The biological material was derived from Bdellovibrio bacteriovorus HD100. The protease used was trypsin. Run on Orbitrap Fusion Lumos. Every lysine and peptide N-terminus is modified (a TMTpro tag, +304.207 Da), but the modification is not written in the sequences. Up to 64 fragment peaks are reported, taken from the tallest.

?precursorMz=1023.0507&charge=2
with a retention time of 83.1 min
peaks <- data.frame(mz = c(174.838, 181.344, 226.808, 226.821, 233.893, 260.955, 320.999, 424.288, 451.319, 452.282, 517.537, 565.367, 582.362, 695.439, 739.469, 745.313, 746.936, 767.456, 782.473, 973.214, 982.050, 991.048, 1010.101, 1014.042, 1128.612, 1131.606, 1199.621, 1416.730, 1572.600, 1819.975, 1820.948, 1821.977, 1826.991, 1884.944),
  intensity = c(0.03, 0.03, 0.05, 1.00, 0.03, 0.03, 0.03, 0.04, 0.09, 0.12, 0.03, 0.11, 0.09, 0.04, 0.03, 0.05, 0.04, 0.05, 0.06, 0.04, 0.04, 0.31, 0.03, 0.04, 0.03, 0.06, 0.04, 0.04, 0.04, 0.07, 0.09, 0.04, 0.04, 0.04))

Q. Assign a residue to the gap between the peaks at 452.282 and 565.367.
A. The gap is 113.085, which matches leucine or isoleucine (L/I), residue mass 113.084.

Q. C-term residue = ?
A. Lysine, i.e. K.

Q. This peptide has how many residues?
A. Number of residues: 12.

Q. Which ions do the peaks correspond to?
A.
a1 424.29
y1 451.32
b1 452.28
b2 565.37
y2 582.36
y3 695.44
a4 739.47
b4 767.46
y4 782.47
precursor-CH4SO++ 991.05
precursor-H2O++ 1014.04
y7 1131.61
b8-CH4SO 1199.62
y10-CH4SO 1416.73

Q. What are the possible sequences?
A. FLTTM(ox)GYESLMK
Match confidence: 99%

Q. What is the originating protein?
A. Porin (Bd0425, Q6MQN6), residues 121 to 132.

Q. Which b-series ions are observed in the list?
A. b1, b2 and b4.